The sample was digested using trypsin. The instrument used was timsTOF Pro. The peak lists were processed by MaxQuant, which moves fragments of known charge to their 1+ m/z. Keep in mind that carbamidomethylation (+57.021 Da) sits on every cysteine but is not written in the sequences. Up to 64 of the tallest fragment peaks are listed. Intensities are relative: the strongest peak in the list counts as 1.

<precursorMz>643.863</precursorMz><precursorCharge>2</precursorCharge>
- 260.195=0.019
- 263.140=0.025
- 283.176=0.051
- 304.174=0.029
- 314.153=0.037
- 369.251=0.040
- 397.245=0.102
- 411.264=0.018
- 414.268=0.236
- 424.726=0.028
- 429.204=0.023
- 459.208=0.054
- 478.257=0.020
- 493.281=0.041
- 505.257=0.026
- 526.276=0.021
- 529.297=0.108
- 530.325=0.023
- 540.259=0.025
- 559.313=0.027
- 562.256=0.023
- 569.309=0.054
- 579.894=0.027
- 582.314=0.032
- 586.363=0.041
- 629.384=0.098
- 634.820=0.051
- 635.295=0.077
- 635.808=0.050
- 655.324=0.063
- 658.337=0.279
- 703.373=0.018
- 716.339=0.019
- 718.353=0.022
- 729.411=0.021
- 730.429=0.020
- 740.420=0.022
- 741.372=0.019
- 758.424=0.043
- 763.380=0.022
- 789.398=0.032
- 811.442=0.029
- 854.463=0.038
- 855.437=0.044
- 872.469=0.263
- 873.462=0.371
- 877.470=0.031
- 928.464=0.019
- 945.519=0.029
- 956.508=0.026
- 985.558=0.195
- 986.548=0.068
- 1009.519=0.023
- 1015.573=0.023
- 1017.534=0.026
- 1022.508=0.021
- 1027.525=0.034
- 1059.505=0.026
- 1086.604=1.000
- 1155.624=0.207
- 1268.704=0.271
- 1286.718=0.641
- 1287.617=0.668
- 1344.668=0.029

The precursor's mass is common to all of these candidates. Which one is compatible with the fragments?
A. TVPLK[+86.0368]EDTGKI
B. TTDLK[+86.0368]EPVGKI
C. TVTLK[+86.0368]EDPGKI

C.

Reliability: 0.90
Fragment matches: 260.20 (y2), 283.18 (internal PGK), 397.25 (b4-H2O), 414.27 (y4), 459.21 (internal K[+86.0368]ED), 493.28 (y8++), 505.26 (b9-H2O++), 529.30 (y5), 569.31 (b10-H2O++), 629.38 (b5), 658.34 (y6), 730.43 (a6), 740.42 (b6-H2O), 758.42 (b6), 854.46 (y7-H2O), 855.44 (b7-H2O), 872.47 (y7), 873.46 (b7), 985.56 (y8), 1009.52 (b9-H2O), 1027.53 (b9), 1086.60 (y9), 1155.62 (b10), 1286.72 (precursor)